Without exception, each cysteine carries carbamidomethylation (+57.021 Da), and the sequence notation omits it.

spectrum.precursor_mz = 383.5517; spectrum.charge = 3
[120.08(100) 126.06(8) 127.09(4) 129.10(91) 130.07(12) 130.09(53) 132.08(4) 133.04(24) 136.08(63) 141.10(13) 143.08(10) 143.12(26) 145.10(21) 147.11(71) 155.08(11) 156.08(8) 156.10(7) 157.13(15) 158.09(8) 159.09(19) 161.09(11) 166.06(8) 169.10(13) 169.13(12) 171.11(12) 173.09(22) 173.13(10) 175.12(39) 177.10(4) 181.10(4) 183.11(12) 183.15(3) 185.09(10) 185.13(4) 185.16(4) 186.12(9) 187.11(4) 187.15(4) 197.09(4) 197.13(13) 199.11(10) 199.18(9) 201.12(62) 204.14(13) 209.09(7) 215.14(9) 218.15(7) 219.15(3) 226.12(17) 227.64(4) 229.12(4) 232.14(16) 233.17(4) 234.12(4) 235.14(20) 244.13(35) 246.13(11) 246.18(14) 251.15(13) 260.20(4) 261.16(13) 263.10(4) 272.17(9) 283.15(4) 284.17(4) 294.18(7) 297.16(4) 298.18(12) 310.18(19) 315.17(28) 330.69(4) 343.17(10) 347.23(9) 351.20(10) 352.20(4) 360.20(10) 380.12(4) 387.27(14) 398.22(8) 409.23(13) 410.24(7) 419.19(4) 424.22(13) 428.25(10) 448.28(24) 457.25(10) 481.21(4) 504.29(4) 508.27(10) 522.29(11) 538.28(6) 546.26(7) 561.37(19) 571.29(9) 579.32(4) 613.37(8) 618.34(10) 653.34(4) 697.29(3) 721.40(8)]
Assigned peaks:
  129.10 y1-H2O
  130.09 y1-NH3
  133.04 immonium C(cam)
  145.10 a2
  147.11 y1
  155.08 b2-H2O
  173.09 b2
  226.12 b3-H2O
  244.13 b3
  246.18 y2
  297.16 b4-H2O
  315.17 b4
  347.23 y3
  352.20 y6-H2O++
  409.23 y7-NH3++
  410.24 b5-H2O
  428.25 b5
  448.28 y4
  561.37 y5
  721.40 y6
Assignment: TAAALCLTTVK
Estimated probability: 99%
PTMs: only the fixed ones
Molecular formula: C49H89N13O16S
Error: +5.4 ppm
Intensity explained: 34%
Backbone bonds with an ion: 9 of 10
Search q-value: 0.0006
Observed mass: 1147.633 Da

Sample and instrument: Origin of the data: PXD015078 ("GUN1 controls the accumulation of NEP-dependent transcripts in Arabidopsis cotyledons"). Species of origin: Arabidopsis thaliana. Sample details: strain: Col-0; genotype: wild type; material: seedlings (cotyledons); treatment: lincomycin; time: 6 days after sowing; extract: soluble protein fraction. The proteins had been digested by trypsin. Acquisition instrument: Q Exactive.